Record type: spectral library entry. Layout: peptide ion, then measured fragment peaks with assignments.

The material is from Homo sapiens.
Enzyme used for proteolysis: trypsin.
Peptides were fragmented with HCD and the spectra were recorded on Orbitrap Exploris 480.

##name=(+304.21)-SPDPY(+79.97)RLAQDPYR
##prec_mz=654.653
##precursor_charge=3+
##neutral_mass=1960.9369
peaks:
100.111,90
109.028,50
110.096,48
111.103,59
112.086,35 [Imm-R-NH3]
112.111,61
113.119,53
114.127,773
122.096,28
124.111,72
136.075,38 [Imm-Y]
136.111,33
140.106,74
142.085,325
142.122,26
143.153,61
145.049,33
147.101,93
157.169,60
158.117,66
169.169,27
175.118,224 [y1]
181.169,62
185.091,33
185.164,27
188.091,106
246.096,26
272.184,25
289.138,38
304.211,31
319.149,54
321.154,31 [y2-NH3]
392.245,71 [b1]
417.222,41 [y3-H2O]
418.206,50 [y3-NH3]
420.093,38
435.233,1000 [y3]
465.242,28
480.162,28
483.252,27
507.252,32
550.258,26 [y4]
604.322,355 [b3]
609.283,68
627.294,46
639.830,53
642.304,28
645.828,30
679.812,354 [y10²⁺]
706.844,47 [b9²⁺]
749.353,31 [y6]
764.357,182 [b10²⁺]
785.851,28 [y12²⁺]
809.364,27 [internal PY(+79.97)RLAQ]
844.426,35 [y7-H2O]
852.407,36
862.436,35 [y7]
901.401,34
903.912,26
924.391,397
1367.573,42
1371.587,27
1372.590,48
1373.591,50
Match confidence: almost certain

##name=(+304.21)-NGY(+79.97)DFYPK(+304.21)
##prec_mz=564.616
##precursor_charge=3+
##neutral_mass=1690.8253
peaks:
100.112,147
110.071,80
110.096,121
111.104,96
112.112,110
113.119,92
114.127,1000
119.049,62
120.080,702 [Imm-F]
124.112,79
136.075,963 [Imm-Y]
136.112,41
140.107,129
142.086,493
142.122,57
143.154,169
144.101,44
147.101,67
155.154,39
157.170,122
158.117,91
169.170,67
170.117,42
187.144,40
188.091,89
199.180,48
216.042,92 [Imm-Y(ph)]
230.170,62
230.175,48
243.031,46
274.201,51
274.690,310 [y2²⁺]
286.134,53
287.233,54
290.081,62
291.089,54
301.248,96
305.214,71 [whole tag]
330.160,62
333.099,45
374.125,41
388.288,52
393.223,147
403.152,47
409.218,37
419.257,66 [b1]
436.175,70
447.142,49
451.228,45
451.319,419 [y1]
476.278,75 [b2]
479.193,69
535.219,37
548.372,681 [y2]
553.230,77
719.307,81 [b3]
754.367,54
817.306,41 [b4-NH3]
834.333,838 [b4]
853.382,37
884.403,66
953.407,173 [a5]
981.401,306 [b5]
1116.471,44
Match confidence: almost certain